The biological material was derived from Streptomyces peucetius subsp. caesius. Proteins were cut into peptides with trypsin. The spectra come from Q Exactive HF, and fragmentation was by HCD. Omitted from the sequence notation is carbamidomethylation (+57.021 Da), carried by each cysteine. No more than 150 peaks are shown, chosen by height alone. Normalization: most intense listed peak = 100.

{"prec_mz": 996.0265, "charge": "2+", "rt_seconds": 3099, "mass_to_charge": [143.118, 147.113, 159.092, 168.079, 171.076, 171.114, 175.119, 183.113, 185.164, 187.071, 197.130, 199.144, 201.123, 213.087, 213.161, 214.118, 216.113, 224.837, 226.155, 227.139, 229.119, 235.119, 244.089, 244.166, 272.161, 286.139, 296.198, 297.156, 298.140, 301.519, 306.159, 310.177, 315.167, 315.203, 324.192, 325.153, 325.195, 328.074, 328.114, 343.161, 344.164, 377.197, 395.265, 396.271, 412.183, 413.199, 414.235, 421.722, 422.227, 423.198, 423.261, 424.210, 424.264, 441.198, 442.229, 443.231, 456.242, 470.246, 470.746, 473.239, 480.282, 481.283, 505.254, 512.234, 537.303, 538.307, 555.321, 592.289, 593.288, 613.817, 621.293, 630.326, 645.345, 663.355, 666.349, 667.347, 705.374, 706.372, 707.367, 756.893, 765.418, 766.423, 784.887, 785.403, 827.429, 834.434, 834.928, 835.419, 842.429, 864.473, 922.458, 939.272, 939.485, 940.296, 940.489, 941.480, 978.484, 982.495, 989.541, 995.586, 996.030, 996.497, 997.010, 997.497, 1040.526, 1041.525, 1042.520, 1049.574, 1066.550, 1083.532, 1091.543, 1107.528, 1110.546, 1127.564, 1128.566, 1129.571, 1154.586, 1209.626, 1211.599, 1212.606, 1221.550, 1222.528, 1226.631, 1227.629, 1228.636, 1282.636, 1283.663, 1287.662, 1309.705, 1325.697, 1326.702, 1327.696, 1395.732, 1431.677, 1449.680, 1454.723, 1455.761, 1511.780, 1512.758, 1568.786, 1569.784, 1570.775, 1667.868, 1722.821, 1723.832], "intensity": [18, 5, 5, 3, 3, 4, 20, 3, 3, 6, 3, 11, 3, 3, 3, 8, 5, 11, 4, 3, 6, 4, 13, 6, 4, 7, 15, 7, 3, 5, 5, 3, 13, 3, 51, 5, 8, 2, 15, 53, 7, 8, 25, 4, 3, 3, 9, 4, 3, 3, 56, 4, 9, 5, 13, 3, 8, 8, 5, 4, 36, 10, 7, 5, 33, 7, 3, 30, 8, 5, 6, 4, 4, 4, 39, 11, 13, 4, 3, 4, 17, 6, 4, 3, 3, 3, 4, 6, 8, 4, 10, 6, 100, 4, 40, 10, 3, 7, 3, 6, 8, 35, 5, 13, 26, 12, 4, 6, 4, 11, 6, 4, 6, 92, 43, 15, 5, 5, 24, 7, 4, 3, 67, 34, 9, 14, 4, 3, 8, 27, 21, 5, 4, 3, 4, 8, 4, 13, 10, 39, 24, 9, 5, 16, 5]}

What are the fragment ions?
y1	175.119
a2	183.113
VI-28 internal	185.164
GE internal	187.071
VV internal	199.144
LS internal	201.123
VI internal	213.161
VGG internal	214.118
EV internal	229.119
PH internal	235.119
GEV internal	286.139
a3	296.198
y2	306.159
b3	324.192
b3 M+1	325.195
VGGE internal	343.161
VGGE internal M+1	344.164
y3	377.197
a4	395.265
a4 M+1	396.271
STPH internal	423.198
b4	423.261
b4 M+1	424.264
b5	480.282
b5 M+1	481.283
y4	505.254
b6	537.303
b6 M+1	538.307
y5	592.289
y5 M+1	593.288
y11^2	613.817
y12^2	663.355
b7	666.349
b7 M+1	667.347
y6	705.374
y6 M+1	706.372
b8	765.418
b8 M+1	766.423
y15^2	784.887
y16^2	834.434
b17-17^2	834.928
y7	842.429
b9	864.473
y8-17	922.458
y8	939.485
y8 M+1	940.489
prec^2	996.030
y9	1040.526
y9 M+1	1041.525
y9 M+2	1042.520
y10-17	1110.546
y10	1127.564
y10 M+1	1128.566
y10 M+2	1129.571
y11	1226.631
y11 M+1	1227.629
y11 M+2	1228.636
y12	1325.697
y12 M+1	1326.702
y12 M+2	1327.696
y13	1454.723
y14	1511.780
y15	1568.786
y15 M+1	1569.784
y15 M+2	1570.775
y16	1667.868

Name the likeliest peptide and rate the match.
(-17.03)-QVIVGGEVVSTPHLSQAMR (0.99)

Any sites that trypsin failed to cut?
There are none.

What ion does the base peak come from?
The peak at m/z 939.485 is y8: the last 8 residues (PHLSQAMR), charge 1+.

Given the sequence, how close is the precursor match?
Theoretical m/z = 996.0226, thus error = +3.9 ppm.